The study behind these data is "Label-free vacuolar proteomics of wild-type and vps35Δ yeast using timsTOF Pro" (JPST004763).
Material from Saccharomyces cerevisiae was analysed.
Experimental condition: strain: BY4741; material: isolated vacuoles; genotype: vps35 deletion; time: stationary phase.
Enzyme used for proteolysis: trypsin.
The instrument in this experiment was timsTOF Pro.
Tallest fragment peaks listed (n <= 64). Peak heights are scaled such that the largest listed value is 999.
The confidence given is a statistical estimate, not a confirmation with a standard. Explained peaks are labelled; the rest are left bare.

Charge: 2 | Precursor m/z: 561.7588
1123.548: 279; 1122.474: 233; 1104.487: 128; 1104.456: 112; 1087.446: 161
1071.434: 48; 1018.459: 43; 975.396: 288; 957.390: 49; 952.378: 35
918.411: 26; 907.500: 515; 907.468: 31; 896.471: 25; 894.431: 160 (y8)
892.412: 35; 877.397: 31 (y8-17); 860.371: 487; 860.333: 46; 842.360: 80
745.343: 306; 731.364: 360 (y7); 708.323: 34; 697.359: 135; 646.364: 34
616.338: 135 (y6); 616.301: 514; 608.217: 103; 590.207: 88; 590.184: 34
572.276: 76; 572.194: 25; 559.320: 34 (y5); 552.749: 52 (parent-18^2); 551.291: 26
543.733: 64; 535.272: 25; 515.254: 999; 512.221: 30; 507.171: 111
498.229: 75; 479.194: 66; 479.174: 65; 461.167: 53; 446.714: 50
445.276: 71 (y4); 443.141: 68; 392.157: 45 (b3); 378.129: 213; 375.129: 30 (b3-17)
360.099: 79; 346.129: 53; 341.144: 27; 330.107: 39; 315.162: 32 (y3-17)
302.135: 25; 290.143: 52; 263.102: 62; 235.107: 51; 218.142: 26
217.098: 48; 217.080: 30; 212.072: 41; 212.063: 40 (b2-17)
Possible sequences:
  NNYDGNLNAK (confidence 0.90)
Formula: C46H71N15O18
Calculated monoisotopic mass: 1121.5102 Da
Error: -6.3 ppm
Share of listed intensity explained: 13%
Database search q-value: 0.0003
Protein's organism: Saccharomyces cerevisiae
Order not shown by the fragments: L7-K10